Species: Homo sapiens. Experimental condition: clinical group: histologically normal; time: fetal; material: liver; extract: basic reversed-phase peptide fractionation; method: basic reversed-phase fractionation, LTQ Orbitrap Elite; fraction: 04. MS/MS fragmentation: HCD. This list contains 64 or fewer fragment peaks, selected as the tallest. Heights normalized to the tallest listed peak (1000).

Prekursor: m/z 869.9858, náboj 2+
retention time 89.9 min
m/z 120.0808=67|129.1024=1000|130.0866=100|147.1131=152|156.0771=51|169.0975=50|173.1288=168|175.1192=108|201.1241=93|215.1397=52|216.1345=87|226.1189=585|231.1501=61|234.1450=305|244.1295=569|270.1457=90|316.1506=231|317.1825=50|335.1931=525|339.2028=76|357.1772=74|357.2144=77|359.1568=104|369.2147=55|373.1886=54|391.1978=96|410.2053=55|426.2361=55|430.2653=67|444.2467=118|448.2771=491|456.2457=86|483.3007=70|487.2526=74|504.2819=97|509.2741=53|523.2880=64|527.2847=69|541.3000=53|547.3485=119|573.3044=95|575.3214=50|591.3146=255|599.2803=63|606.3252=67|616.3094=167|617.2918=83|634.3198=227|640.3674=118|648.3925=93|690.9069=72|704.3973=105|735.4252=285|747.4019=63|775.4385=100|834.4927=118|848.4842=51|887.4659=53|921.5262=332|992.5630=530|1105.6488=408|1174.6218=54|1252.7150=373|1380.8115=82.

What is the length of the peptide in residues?
The peptide has 16 residues.

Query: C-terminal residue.
Lysine, symbol K.

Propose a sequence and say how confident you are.
1. (carb)-SLDKFLASVSTVLTSK: very strong

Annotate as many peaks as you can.
129.1024 -> y1-H2O, 226.1189 -> b2-H2O, 244.1295 -> b2, 992.5630 -> y10, 335.1931 -> y3, 448.2771 -> y4, 1105.6488 -> y11, 1252.7150 -> y12, 921.5262 -> y9, 234.1450 -> y2, 735.4252 -> y7, 634.3198 -> b5, 173.1288 -> TV-CO internal, 616.3094 -> b5-H2O, 147.1131 -> y1, 547.3485 -> y5, 834.4927 -> y8, 359.1568 -> b3, 130.0866 -> y1-NH3, 504.2819 -> LDKF internal, 391.1978 -> DKF internal, 648.3925 -> y6, 201.1241 -> TV internal, 216.1345 -> a2, 617.2918 -> b5-NH3, 1380.8115 -> y13, 357.2144 -> LDK internal, 487.2526 -> b4, 690.9069 -> y13²⁺, 430.2653 -> y4-H2O, 606.3252 -> a5, 120.0808 -> F immonium, 747.4019 -> b6, 1174.6218 -> b11-H2O, 887.4659 -> b8-H2O, 215.1397 -> LT internal, 317.1825 -> y3-H2O

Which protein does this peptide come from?
Hemoglobin subunit alpha (HBA1, P69905), residues 125 to 140.

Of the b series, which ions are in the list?
b2, b3, b4, b5 and b6.